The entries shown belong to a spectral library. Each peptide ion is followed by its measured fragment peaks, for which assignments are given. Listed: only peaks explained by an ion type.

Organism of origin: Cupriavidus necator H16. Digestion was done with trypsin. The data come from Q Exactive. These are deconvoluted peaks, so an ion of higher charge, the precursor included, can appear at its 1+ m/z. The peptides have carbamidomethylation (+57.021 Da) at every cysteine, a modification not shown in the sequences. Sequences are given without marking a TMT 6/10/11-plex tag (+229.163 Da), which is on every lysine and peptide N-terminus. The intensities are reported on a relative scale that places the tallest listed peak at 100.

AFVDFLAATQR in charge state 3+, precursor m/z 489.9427
101.072 (2)(immonium Q)  112.088 (2)(immonium R-17)  115.088 (3)(internal AA-28)  120.082 (74)(immonium F)  143.082 (3)(internal AA)
157.135 (3)(internal LA-28)  158.093 (3)(y1-17)  175.120 (17)(y1)  185.130 (2)(internal LA)  212.104 (1)(internal TQ-18)
226.120 (2)(internal AAT-18)  229.131 (1)(y4-18^2)  230.115 (5)(internal TQ)  230.172 (9)(intact tag)  244.131 (1)(internal AAT)
273.214 (4)(a1)  286.153 (7)(y2-17)  301.209 (12)(b1)  303.179 (4)(y2)  387.201 (4)(y3-17)
404.227 (10)(y3)  420.283 (4)(a2)  448.278 (23)(b2)  457.254 (2)(y4-18)  475.264 (25)(y4)
519.351 (2)(a3)  528.292 (3)(y5-18)  529.273 (2)(y5-17)  546.302 (57)(y5)  547.347 (10)(b3)
659.386 (9)(y6)  662.373 (100)(b4)  781.447 (9)(a5)  806.454 (2)(y7)  809.442 (30)(b5)
922.530 (2)(b6)
Assignment confidence: 99%

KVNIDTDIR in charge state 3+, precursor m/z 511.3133
112.088 (5)(immonium R-17)  158.093 (9)(y1-17)  175.120 (39)(y1)  230.171 (45)(intact tag)  271.178 (7)(y2-17)
288.204 (100)(y2)  400.774 (14)(b3^2)  504.279 (7)(y4)  559.435 (10)(a1)  587.430 (9)(b1)
658.504 (6)(a2)  772.547 (5)(a3)  885.630 (6)(a4)  913.626 (3)(b4)  1028.652 (28)(b5)
1129.699 (4)(b6)  1244.726 (61)(b7)  1531.922 (21)(p)
Assignment confidence: 99%

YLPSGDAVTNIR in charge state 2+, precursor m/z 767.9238
112.088 (2)(immonium R-17)  158.093 (4)(y1-17)  175.120 (23)(y1)  185.093 (1)(internal PS)  200.141 (3)(internal NI-28)
216.100 (4)(internal TN)  228.136 (2)(internal NI)  230.172 (58)(intact tag)  271.178 (5)(y2-17)  288.205 (5)(y2)
357.143 (7)(internal PSGD)  365.241 (28)(a1)  385.222 (5)(y3-17)  393.236 (75)(b1)  402.248 (3)(y3)
428.181 (6)(internal PSGDA)  478.325 (14)(a2)  486.270 (3)(y4-17)  503.296 (3)(y4)  506.320 (41)(b2)
527.248 (4)(internal PSGDAV)  602.366 (3)(y5)  673.402 (42)(y6)  690.405 (2)(b4)  747.427 (1)(b5)
788.427 (2)(y7)  844.441 (2)(b6-18)  845.449 (3)(y8)  862.454 (23)(b6)  932.483 (6)(y9)
933.491 (17)(b7)  1011.527 (2)(y10-18)  1012.511 (4)(y10-17)  1029.535 (63)(y10)  1032.560 (7)(b8)
1115.596 (2)(b9-18)  1133.610 (5)(b9)  1142.620 (18)(y11)  1247.647 (4)(b10)  1534.848 (100)(p)
Assignment confidence: 99%

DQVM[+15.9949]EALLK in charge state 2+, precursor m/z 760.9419
101.072 (5)(immonium Q)  102.056 (6)(immonium E)  230.171 (100)(intact tag)  345.198 (10)(b1)  376.277 (39)(y1)
489.362 (8)(y2)  602.445 (4)(y3)  673.483 (5)(y4)  830.392 (5)(b5-18)  848.399 (5)(b5)
901.430 (7)(b6-18)  919.438 (5)(b6)  1014.515 (4)(b7-18)
Assignment confidence: 99%